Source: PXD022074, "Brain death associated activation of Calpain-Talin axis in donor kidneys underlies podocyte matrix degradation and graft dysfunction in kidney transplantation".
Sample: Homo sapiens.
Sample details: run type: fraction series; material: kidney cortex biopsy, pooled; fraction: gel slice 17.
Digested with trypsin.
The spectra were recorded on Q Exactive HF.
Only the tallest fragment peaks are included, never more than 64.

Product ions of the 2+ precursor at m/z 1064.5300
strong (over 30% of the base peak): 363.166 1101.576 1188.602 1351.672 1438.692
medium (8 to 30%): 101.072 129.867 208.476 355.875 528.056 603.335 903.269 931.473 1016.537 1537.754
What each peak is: [(603.335, "y4"), (931.473, "y7 +VND"), (1101.576, "y9 +GL"), (1188.602, "y10 +S"), (1351.672, "y11 +Y"), (1438.692, "y12 +S"), (1537.754, "y13 +V"), (363.166, "b3 +YAQ"), (101.072, "Imm-Q")]
Best match: YAQLDVSYSGLVNDNWKR
Estimated confidence: fairly confident
Modifications: none
Formula: C95H142N26O30
Theoretical neutral mass: 2127.0385 Da
Mass error: +3.3 ppm
Share of listed intensity explained: 78%
Bond coverage: 8 of 17
Protein's organism: Homo sapiens
Measured neutral mass: 2127.045 Da
Residues whose order the peaks leave open: Y1-Q3, L4-D5, G10-L11, V12-D14, N15-R18